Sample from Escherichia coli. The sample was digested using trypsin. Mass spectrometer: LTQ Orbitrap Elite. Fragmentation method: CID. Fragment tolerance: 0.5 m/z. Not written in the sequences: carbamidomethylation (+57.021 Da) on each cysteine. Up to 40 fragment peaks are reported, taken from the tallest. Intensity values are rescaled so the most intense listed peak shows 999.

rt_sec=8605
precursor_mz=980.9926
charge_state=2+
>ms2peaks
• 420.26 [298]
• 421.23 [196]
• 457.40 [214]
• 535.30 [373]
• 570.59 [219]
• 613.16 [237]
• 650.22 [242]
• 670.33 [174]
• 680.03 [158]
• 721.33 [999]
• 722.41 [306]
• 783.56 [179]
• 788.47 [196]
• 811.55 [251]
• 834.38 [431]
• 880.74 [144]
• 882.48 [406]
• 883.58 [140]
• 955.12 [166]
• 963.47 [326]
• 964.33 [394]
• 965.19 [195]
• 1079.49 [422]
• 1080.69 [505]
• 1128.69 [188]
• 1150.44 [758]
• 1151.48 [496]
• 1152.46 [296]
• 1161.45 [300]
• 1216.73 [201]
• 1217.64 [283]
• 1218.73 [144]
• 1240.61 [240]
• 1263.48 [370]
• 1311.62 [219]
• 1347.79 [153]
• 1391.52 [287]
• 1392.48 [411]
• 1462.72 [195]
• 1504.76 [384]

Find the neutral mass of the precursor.
1959.971 Da, where the mass equals 2 times (m/z − 1.00728).

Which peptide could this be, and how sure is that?
LVDEIQLANMLADDSWK
Match probability: 99%

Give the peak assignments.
[(420.26, "y3"), (457.40, "b4"), (535.30, "y4"), (570.59, "b5"), (650.22, "y5"), (670.33, "a6"), (721.33, "y6"), (722.41, "y6 13C"), (783.56, "a7"), (811.55, "b7"), (834.38, "y7"), (882.48, "b8"), (883.58, "b8 13C"), (1079.49, "y9"), (1150.44, "y10"), (1151.48, "y10 13C"), (1240.61, "b11"), (1263.48, "y11"), (1311.62, "b12"), (1391.52, "y12"), (1504.76, "y13")]

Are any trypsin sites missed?
None were missed.

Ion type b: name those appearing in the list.
b4, b5, b7, b8, b11 and b12.

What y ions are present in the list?
y3, y4, y5, y6, y7, y9, y10, y11, y12 and y13.